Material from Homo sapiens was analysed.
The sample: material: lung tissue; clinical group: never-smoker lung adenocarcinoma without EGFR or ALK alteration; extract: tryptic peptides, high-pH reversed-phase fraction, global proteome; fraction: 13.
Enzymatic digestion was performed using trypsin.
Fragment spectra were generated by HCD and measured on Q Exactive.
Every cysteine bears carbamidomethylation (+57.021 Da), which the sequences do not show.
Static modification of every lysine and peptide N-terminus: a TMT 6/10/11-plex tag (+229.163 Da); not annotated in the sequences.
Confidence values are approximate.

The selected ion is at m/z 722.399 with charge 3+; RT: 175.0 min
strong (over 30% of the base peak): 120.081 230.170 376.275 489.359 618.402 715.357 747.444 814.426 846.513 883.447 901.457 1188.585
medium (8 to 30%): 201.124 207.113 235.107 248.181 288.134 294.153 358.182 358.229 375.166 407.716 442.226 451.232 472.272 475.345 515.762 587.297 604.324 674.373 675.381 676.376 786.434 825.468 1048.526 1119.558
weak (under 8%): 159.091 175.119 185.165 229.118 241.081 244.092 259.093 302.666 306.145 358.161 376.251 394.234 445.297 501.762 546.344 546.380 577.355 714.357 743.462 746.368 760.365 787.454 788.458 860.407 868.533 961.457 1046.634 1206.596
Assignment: QNDQVSFASLVEELK
Confidence: 0.99
Runners-up: none in contention
Modifications: only the fixed ones
Monoisotopic mass: 2164.1781 Da
Explained intensity: 74%
Cleavages seen: 14 of 14
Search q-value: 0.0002
Protein match: Kinectin (KTN1, Q86UP2)
Location: 786-800
Precursor neutral mass: 2164.175 Da
Residues the ladder does not order: none
Fragment ions:
- y1, 376.275
- y2, 489.359
- y3, 618.402
- y4, 747.444
- y5, 846.513
- y7, 1046.634
- b1, 358.229
- b2, 472.272
- b3, 587.297
- b4, 715.357
- b5, 814.426
- b6, 901.457
- b7, 1048.526
- b8, 1119.558
- b9, 1206.596
- b6-H2O, 883.447
- b9-H2O, 1188.585
- a5, 786.434
- int(SL), 201.124
- int(SF-CO), 207.113
- int(VE), 229.118
- int(SF), 235.107
- int(EE-H2O), 241.081
- int(DQ), 244.092
- int(EE), 259.093
- int(SFA-H2O), 288.134
- int(SFA), 306.145
- int(VEE), 358.161
- F immonium, 120.081
- cleaved tag, 230.170